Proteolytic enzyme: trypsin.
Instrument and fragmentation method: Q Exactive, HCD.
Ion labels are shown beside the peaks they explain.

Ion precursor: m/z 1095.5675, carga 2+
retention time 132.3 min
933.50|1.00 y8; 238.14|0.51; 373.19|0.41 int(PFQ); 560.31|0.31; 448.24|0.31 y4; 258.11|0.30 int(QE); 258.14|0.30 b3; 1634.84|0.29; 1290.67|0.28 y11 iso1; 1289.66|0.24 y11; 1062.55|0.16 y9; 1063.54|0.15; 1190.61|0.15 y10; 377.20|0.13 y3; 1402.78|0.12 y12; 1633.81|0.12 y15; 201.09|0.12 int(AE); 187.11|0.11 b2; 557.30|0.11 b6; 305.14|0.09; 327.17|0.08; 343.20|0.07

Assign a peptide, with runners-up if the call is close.
SVAEGLSGSLVQEPFQLATEK
Chance of being right: 0.99